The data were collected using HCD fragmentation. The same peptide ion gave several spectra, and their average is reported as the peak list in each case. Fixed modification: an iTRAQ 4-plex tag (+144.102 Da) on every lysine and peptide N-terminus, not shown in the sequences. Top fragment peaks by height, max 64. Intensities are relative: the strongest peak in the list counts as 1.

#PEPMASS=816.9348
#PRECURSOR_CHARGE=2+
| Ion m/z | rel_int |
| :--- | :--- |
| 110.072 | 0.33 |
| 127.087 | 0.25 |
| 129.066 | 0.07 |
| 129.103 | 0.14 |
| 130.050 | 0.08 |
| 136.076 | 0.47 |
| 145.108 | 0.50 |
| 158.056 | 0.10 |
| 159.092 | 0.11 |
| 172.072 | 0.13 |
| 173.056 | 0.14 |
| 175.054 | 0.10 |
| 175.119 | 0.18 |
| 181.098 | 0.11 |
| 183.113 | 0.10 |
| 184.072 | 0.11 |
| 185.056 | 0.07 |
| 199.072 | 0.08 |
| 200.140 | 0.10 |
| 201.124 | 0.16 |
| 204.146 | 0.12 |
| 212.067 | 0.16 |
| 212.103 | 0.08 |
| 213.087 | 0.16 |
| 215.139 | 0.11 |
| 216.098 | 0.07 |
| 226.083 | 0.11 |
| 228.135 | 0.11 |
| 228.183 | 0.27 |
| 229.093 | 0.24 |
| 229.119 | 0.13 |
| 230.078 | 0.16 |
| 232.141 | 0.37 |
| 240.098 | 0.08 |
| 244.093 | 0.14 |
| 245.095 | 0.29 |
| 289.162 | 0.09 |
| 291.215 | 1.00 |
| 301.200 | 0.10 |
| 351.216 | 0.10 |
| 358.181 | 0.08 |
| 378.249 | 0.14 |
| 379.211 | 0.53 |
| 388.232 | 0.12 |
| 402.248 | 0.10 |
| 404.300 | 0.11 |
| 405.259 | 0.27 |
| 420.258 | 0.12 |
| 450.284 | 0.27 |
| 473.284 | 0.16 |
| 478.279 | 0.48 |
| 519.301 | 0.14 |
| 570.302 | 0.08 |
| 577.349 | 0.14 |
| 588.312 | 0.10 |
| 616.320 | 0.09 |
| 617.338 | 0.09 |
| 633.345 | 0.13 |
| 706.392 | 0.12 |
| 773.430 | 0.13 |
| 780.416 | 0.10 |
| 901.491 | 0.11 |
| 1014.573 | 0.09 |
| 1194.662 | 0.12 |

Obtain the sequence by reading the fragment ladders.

From precursor m/z 816.9348 and charge 2+, the neutral mass comes to 1631.855 Da.

y ladder (C-terminus first), start = water + proton (19.018):
y1 291.215: +272.197 = K(+144.10)
y2 405.259: +114.044 = N
y3 519.301: +114.042 = N
y4 633.345: +114.044 = N
y5 780.416: +147.071 = F
How far from the last y ion to MH+? 852.45 = a gap that this step does not resolve

The b series is read from the N-terminus and starts from a proton (1.007):
b1 232.141: +231.134 = S with the terminal +144.10
b2 379.211: +147.070 = F
b3 478.279: +99.068 = V
b4 577.349: +99.070 = V
b5 706.392: +129.043 = E

Across the two ladders, b 706.392 to the complement of y 780.416: 147.06 = F

Spectrum assigned to SFVVEFFNNNK (calc. 1631.855 Da).

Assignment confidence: 99%
Peaks accounted for: 291.22 is y1; 405.26 is y2; 519.30 is y3; 633.35 is y4; 780.42 is y5; 232.14 is b1; 379.21 is b2; 478.28 is b3; 577.35 is b4; 706.39 is b5; 388.23 is y2-NH3; 616.32 is y4-NH3; 204.15 is a1; 351.22 is a2; 450.28 is a3; 145.11 is tag ion